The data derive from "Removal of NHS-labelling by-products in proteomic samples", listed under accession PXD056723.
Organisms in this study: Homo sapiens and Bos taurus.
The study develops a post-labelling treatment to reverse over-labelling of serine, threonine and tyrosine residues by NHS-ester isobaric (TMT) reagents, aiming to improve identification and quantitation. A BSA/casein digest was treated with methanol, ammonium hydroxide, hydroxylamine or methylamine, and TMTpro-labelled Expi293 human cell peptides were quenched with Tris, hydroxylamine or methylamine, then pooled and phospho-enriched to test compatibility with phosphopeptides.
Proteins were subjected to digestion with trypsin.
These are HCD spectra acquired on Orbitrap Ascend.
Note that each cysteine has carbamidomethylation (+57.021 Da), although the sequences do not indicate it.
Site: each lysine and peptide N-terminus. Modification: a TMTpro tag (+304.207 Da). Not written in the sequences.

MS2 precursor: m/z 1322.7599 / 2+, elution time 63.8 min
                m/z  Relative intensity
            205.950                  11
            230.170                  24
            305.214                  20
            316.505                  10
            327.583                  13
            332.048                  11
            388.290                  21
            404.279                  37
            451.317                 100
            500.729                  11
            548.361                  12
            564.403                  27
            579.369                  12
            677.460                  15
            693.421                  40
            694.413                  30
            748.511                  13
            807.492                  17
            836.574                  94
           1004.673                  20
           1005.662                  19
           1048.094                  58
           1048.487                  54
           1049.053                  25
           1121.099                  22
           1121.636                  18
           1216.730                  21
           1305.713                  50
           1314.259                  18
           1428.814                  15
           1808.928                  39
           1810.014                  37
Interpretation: VKPAPDETSFSEALLK (0.90)
Mods: only the fixed ones
Calculated mass: 2643.5305 Da
Precursor error: -9.5 ppm
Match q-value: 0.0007
Precursor neutral mass: 2643.505 Da
Stretches of unproven order: P3-A4, P5-D6, E7-E12, A13-L14
Annotation:
451.317,y1+
836.574,b2+
1808.928,y14+
404.279,b1+
564.403,y2+
1216.730,b6+
1004.673,b4+
305.214,whole tag
1314.259,precursor-NH3++
1428.814,y10+
748.511,y4+